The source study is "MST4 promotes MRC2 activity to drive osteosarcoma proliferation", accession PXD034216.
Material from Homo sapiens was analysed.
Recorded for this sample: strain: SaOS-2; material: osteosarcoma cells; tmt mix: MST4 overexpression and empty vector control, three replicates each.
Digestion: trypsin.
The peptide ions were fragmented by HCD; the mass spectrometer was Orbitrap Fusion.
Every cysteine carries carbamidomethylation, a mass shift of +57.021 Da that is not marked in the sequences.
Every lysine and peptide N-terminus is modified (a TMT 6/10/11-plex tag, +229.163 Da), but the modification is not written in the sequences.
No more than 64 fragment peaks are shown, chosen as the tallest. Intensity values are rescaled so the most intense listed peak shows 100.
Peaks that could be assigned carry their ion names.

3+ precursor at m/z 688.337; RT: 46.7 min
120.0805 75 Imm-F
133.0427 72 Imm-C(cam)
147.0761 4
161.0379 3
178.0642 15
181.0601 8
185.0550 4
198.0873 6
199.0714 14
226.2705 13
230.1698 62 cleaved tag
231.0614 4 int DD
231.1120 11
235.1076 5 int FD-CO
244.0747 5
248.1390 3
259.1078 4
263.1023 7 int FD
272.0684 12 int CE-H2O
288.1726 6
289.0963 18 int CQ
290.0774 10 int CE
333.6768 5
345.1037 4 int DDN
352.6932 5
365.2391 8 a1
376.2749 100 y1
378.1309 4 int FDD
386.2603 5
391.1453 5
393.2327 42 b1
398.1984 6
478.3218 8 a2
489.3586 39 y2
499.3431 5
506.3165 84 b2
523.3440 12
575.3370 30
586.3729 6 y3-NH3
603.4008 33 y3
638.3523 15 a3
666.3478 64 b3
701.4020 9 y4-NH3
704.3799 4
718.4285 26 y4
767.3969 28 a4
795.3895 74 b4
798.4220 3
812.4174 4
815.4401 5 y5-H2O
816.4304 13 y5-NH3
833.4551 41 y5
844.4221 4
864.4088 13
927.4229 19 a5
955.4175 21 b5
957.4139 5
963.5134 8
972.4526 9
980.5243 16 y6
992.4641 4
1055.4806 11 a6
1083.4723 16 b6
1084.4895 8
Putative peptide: YLCECQFDDNLK (0.99)
Formula: C84[13C]8H141N19[15N]2O28S2 | Calculated monoisotopic mass: 2061.9905 Da | Intensity explained: 80% | Protein: Remodeling and spacing factor 1 (RSF1, Q96T23) | Protein positions: 125-136 | Measured neutral mass: 2061.989 Da